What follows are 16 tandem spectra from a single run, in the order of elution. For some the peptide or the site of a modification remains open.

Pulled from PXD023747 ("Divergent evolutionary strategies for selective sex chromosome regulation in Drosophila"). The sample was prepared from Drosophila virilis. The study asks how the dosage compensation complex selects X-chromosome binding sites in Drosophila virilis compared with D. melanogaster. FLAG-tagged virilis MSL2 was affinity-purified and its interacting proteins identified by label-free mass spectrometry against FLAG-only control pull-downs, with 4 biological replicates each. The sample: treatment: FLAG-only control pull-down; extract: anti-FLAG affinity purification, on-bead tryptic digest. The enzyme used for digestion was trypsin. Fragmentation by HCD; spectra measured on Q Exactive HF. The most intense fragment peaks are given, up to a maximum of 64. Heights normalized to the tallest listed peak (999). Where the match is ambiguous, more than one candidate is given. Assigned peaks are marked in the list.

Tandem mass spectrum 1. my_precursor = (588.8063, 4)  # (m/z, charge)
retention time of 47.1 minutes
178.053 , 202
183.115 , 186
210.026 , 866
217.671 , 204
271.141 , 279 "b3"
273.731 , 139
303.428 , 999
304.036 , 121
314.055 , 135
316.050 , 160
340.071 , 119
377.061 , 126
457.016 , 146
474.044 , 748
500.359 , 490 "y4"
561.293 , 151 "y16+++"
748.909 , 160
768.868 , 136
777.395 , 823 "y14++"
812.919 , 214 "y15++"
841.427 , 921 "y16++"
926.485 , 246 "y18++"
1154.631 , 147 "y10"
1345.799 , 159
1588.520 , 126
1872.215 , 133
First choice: AAQVEGLGAGNDLHSDVSEPKKK via the M+2 peak
Confidence: very likely
Formula: C99H164N30O36 | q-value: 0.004 | Protein's organism: Drosophila virilis | Measured neutral mass: 2351.196 Da (M+2 peak)

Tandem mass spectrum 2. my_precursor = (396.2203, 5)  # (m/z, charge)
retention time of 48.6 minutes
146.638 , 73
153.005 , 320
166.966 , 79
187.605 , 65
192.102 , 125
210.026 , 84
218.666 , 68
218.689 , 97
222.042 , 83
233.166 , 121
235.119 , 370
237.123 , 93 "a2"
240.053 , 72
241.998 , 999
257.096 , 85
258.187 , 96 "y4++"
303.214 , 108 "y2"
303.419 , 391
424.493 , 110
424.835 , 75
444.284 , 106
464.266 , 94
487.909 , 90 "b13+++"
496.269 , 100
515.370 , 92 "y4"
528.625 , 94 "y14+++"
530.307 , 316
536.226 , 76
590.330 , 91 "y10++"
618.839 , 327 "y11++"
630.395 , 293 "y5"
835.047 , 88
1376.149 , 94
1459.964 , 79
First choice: YTKPHIGPDSHLDLVRK via the M+1 peak
Confidence: very likely
Formula: C89H142N26O25 | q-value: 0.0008 | Protein's organism: Drosophila virilis | Measured neutral mass: 1976.065 Da (M+1 peak)

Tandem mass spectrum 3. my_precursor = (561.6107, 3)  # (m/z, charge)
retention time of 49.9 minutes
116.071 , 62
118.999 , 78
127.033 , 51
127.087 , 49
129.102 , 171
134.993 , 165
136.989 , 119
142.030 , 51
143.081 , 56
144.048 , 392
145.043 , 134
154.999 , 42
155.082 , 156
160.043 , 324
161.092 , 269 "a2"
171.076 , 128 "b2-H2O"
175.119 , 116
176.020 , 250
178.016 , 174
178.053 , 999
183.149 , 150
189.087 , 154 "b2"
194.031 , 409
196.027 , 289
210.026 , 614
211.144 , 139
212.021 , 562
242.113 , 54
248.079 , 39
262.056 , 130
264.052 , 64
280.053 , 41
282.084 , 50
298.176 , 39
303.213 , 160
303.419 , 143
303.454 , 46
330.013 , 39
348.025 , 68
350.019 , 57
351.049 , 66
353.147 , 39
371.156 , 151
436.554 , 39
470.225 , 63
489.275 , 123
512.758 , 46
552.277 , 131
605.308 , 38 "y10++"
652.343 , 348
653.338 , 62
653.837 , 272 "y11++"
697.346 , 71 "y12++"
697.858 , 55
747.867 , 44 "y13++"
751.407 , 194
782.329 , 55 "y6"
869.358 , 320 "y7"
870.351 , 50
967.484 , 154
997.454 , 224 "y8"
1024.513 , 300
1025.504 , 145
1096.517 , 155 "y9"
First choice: TSTSPIVKSFNRNEC
Confidence: near certain
Formula: C70H115N21O25S | Precursor error: +0.5 ppm | Measured neutral mass: 1681.810 Da

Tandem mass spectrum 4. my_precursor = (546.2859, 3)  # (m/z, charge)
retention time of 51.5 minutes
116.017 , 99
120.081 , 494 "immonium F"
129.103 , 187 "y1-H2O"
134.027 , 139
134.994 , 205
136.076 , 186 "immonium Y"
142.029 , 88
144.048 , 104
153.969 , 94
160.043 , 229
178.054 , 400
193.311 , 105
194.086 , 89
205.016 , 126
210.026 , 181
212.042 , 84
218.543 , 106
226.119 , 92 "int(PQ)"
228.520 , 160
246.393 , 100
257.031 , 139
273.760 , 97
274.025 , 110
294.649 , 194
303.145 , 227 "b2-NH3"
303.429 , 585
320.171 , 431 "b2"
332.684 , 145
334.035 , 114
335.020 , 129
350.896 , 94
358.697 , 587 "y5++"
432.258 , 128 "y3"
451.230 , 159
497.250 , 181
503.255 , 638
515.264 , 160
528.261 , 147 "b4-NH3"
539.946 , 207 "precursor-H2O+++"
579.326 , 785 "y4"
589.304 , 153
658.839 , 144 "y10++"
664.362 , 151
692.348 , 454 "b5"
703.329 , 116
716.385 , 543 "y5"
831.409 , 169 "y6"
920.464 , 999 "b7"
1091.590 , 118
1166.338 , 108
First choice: YRPQFLDHFERK via the M+1 peak
Confidence: near certain
Formula: C76H110N22O19 | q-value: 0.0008 | Protein's organism: Drosophila virilis | Measured neutral mass: 1635.836 Da (M+1 peak)

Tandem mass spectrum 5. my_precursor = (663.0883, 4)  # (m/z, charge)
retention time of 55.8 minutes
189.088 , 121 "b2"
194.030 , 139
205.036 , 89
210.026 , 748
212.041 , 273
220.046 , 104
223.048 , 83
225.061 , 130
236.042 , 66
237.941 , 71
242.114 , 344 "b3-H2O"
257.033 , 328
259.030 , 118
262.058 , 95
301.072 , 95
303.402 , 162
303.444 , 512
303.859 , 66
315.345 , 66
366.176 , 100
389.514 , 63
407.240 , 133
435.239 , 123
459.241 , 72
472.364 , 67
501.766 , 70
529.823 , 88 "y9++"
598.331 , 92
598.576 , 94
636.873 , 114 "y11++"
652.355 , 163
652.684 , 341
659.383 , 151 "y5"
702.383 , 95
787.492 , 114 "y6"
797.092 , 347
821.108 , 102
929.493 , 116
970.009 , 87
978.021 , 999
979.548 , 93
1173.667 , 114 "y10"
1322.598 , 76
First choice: STAPPSHPPTQQ(+0.98)M(+15.99)VDASIKNLKER
Confidence: long shot
Competing matches: STAPPSHPPTQ(+0.98)QM(+15.99)VDASIKNLKER (long shot); STAPPSH(+15.99)PPTQQMVDASIKNLKER via the M+1 peak (long shot); STAPPSHPPTQQM(+15.99)VDASIKNLKER via the M+1 peak (long shot)
Protein's organism: Drosophila virilis | Measured neutral mass: 2648.324 Da

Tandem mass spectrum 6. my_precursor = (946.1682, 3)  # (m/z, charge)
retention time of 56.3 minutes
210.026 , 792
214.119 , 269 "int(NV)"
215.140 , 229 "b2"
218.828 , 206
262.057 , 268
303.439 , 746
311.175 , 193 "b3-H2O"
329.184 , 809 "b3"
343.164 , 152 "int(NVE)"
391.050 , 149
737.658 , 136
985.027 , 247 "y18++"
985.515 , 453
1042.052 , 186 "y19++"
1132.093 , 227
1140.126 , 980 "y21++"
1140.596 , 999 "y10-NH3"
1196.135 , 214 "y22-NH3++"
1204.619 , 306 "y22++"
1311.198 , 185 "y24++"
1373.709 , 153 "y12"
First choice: TINVEPVNPAEIGKSENDNNLKAIQK via the M+1 peak
Confidence: toss-up
Measured neutral mass: 2835.483 Da (M+1 peak)

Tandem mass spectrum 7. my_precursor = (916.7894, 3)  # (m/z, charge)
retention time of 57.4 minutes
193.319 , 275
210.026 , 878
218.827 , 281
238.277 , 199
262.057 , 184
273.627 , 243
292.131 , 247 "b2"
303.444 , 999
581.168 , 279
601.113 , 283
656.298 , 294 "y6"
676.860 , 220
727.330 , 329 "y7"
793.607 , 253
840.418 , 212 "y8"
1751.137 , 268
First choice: YQQLINESKQLTGSTTDLAGSSSYR via the M+1 peak
Confidence: toss-up
Measured neutral mass: 2747.346 Da (M+1 peak)

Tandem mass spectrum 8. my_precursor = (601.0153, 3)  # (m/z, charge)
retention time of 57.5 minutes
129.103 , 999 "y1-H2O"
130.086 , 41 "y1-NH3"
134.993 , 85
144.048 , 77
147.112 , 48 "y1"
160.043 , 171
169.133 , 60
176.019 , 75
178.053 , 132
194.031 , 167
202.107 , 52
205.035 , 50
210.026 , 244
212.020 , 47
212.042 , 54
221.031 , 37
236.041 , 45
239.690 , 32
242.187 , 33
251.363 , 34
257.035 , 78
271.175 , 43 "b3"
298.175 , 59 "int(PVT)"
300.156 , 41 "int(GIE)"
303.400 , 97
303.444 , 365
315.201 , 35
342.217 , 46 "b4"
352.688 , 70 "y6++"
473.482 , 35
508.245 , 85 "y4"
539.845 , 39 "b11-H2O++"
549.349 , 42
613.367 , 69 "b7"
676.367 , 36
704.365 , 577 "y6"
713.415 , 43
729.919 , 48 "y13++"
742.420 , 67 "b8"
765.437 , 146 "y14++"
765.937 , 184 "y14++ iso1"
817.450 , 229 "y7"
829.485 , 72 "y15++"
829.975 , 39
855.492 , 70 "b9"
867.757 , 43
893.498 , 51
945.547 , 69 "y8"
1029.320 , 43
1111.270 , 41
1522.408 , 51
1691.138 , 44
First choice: AAKATGIELKLPVTMEK via the M+1 peak
Confidence: near certain
Formula: C80H142N20O24S | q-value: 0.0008 | Protein's organism: Drosophila virilis | Measured neutral mass: 1800.024 Da (M+1 peak)

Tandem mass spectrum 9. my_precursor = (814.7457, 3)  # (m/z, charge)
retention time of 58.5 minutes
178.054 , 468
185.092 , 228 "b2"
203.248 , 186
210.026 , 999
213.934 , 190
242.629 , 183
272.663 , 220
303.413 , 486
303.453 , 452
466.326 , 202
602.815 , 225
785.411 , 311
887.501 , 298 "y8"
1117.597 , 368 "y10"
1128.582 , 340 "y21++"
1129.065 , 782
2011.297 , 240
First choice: SPPEDTQIAAAEITESETPLKGR via the M+2 peak
Confidence: toss-up
Measured neutral mass: 2441.215 Da (M+2 peak)

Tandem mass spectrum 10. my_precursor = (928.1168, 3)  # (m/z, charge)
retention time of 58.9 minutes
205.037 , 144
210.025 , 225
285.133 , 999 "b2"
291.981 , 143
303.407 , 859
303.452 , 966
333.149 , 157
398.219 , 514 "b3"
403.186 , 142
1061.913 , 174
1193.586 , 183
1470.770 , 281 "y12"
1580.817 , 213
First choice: FHIPAVESADEDPVEKFHQNVMNK via the M+1 peak
Confidence: toss-up
Measured neutral mass: 2781.329 Da (M+1 peak)

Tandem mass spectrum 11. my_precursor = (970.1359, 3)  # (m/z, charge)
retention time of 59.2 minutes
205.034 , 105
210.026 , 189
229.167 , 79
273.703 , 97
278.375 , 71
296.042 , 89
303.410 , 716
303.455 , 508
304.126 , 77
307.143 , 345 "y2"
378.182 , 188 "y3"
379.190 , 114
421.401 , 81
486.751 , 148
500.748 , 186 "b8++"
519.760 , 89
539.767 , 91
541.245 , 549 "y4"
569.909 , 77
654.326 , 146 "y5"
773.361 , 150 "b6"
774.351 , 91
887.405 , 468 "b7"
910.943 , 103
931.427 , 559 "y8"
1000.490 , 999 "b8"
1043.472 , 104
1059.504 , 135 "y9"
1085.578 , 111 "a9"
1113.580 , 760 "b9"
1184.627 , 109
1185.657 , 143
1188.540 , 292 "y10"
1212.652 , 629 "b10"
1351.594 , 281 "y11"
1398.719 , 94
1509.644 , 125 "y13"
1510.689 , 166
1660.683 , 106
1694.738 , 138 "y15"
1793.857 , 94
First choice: LC(+57.02)RVEDNIIVGQGTYEQGGYIYAC(+57.02)K via the M+2 peak
Confidence: near certain
Formula: C126H196N34O41S2 | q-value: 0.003 | Protein's organism: Drosophila virilis | Measured neutral mass: 2907.386 Da (M+2 peak)

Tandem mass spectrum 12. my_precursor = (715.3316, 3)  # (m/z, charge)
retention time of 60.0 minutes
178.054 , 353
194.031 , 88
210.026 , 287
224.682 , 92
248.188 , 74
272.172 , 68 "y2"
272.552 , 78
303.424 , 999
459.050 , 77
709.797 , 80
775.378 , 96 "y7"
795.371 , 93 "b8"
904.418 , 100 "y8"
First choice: ATDHGAELVMDVEMTEAAPR via the M+1 peak
Confidence: toss-up
Measured neutral mass: 2142.973 Da (M+1 peak)

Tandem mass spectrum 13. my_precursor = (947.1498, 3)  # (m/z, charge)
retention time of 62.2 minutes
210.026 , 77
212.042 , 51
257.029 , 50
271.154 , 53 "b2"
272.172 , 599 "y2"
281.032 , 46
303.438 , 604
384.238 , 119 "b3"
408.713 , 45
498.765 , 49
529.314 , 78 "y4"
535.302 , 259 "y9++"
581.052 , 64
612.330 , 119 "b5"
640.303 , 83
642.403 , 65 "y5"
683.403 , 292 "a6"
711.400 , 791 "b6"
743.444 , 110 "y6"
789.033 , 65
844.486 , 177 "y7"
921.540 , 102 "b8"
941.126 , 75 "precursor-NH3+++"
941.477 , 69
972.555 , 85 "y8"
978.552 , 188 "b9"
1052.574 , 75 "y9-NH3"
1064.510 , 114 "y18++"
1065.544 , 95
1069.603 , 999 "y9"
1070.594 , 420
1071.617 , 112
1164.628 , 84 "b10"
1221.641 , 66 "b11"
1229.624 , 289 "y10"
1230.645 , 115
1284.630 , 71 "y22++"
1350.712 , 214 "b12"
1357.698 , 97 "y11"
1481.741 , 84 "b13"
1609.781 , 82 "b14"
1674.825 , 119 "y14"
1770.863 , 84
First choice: NRIPMVPIGWGEMQC(+57.02)PQTTIKEPR via the M+1 peak
Confidence: near certain
Formula: C123H200N36O35S3 | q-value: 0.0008 | Protein's organism: Drosophila virilis | Measured neutral mass: 2838.428 Da (M+1 peak)

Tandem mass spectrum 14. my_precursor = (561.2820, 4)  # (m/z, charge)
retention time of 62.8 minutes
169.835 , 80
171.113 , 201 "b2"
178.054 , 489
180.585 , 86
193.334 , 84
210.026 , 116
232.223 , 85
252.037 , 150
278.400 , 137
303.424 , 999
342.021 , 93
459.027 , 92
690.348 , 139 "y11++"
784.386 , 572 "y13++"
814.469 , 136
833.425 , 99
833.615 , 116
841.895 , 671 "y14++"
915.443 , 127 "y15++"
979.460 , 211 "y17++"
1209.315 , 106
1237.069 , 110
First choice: GIIGAFDSTYARDFSQLHSR via the M+1 peak
Confidence: very likely
Formula: C99H149N29O31 | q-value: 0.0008 | Protein's organism: Drosophila virilis | Measured neutral mass: 2241.099 Da (M+1 peak)

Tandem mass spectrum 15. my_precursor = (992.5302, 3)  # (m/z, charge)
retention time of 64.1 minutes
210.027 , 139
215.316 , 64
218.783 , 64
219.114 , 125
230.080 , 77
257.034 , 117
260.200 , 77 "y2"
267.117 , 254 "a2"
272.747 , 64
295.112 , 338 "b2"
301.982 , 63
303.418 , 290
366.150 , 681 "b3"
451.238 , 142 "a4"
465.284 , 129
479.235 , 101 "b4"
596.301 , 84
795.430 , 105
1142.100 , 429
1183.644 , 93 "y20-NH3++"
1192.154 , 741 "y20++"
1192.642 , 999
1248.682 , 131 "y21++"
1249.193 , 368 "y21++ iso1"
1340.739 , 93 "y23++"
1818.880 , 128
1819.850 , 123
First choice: YMAILPLMQQQKIEQTAKENNELLK via the M+1 peak
Confidence: toss-up
Measured neutral mass: 2974.569 Da (M+1 peak)

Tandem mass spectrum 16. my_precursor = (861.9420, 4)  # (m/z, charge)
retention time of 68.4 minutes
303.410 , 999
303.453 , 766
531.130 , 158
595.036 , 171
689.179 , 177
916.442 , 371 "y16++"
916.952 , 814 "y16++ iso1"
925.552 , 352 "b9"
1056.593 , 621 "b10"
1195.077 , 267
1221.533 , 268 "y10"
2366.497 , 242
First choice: KATLQIGNVMPLSQMPEGTIIC(+57.02)NLEEKTGDR via the M+1 peak
Confidence: toss-up
Measured neutral mass: 3443.739 Da (M+1 peak)